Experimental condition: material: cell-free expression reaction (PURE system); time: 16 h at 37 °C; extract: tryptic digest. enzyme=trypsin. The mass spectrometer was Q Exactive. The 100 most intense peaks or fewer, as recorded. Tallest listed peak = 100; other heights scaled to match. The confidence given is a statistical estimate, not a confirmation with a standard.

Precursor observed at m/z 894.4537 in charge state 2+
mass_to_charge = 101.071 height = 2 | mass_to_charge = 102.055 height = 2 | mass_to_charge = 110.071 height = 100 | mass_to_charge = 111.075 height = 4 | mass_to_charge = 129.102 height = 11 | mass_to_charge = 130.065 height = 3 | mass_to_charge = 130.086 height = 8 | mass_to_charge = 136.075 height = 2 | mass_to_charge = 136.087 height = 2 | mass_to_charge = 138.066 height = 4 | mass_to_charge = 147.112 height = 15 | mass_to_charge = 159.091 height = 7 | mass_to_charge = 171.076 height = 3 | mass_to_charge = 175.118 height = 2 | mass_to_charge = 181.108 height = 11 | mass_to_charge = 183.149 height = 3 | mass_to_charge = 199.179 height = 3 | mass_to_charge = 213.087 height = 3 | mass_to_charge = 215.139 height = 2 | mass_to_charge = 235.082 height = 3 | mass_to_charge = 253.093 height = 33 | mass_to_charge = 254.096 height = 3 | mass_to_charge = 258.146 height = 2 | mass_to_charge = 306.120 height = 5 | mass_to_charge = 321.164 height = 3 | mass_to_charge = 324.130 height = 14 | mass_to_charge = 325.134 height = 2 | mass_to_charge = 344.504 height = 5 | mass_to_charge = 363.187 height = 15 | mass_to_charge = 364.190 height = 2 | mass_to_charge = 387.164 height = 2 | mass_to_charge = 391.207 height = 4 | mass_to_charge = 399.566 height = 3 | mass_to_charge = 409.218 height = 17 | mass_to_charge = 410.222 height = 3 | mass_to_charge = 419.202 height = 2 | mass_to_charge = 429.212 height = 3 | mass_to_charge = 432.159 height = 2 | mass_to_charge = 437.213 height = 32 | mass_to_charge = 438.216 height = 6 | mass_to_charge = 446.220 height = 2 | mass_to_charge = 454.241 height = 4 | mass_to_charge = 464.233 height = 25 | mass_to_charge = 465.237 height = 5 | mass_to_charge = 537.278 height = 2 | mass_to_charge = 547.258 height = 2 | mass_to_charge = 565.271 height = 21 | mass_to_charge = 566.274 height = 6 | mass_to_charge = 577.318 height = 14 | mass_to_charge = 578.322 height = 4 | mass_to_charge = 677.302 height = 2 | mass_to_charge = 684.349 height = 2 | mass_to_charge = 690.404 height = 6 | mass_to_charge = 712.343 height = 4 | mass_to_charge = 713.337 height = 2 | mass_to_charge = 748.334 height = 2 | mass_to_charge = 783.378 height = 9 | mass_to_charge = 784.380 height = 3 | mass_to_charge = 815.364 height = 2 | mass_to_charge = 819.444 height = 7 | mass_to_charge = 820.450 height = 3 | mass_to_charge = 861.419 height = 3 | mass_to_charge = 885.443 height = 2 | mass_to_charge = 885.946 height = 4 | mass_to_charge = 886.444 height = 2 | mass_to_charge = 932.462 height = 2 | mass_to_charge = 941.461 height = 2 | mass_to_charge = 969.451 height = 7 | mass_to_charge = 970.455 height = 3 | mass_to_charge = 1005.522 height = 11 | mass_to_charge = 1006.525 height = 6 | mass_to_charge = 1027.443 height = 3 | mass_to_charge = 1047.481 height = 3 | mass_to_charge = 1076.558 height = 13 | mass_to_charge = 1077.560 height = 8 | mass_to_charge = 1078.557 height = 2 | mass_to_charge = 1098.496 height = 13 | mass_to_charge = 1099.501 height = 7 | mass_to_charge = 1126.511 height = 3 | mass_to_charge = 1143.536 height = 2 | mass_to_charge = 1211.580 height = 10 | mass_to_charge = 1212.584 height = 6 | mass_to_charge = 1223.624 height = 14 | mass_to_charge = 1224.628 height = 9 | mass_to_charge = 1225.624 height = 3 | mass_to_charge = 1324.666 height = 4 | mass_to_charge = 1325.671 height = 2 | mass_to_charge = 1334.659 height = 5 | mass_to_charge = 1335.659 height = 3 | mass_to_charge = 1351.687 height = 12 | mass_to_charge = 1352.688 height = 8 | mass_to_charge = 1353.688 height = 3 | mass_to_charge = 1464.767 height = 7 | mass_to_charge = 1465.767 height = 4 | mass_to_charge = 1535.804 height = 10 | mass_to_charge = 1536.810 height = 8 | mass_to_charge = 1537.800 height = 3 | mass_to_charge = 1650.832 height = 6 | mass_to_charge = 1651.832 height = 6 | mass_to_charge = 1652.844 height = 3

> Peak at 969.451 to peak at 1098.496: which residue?
Delta = 129.045; match: glutamate (E) (residue mass 129.043).

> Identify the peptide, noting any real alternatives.
HDAIQFAWELLTSEK, secure

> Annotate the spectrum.
101.071 -> Imm-Q; 102.055 -> Imm-E; 110.071 -> Imm-H; 111.075 -> Imm-H iso1; 129.102 -> y1-H2O; 130.086 -> y1-NH3; 147.112 -> y1; 159.091 -> Imm-W; 215.139 -> internal LT; 235.082 -> b2-H2O; 253.093 -> b2; 254.096 -> b2 iso1; 258.146 -> y2-H2O; 306.120 -> b3-H2O; 324.130 -> b3; 325.134 -> b3 iso1; 363.187 -> y3; 364.190 -> y3 iso1; 387.164 -> internal AWE; 409.218 -> a4; 410.222 -> a4 iso1; 419.202 -> b4-H2O; 429.212 -> internal WEL; 437.213 -> b4; 438.216 -> b4 iso1; 446.220 -> y4-H2O; 464.233 -> y4; 465.237 -> y4 iso1; 537.278 -> a5; 547.258 -> b5-H2O; 565.271 -> b5; 566.274 -> b5 iso1; 577.318 -> y5; 578.322 -> y5 iso1; 684.349 -> a6; 690.404 -> y6; 712.343 -> b6; 783.378 -> b7; 784.380 -> b7 iso1; 819.444 -> y7; 820.450 -> y7 iso1; 885.443 -> precursor-H2O++; 885.946 -> precursor-H2O++ iso1; 886.444 -> precursor-H2O++ iso2; 941.461 -> a8; 969.451 -> b8; 970.455 -> b8 iso1; 1005.522 -> y8; 1006.525 -> y8 iso1; 1076.558 -> y9; 1077.560 -> y9 iso1; 1078.557 -> y9 iso2; 1098.496 -> b9; 1099.501 -> b9 iso1; 1211.580 -> b10; 1212.584 -> b10 iso1; 1223.624 -> y10; 1224.628 -> y10 iso1; 1225.624 -> y10 iso2; 1324.666 -> b11; 1325.671 -> b11 iso1; 1334.659 -> y11-NH3; 1335.659 -> y11-NH3 iso1; 1351.687 -> y11; 1352.688 -> y11 iso1; 1353.688 -> y11 iso2; 1464.767 -> y12; 1465.767 -> y12 iso1; 1535.804 -> y13; 1536.810 -> y13 iso1; 1650.832 -> y14; 1651.832 -> y14 iso1; 1652.844 -> y14 iso2

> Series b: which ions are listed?
b2, b3, b4, b5, b6, b7, b8, b9, b10 and b11.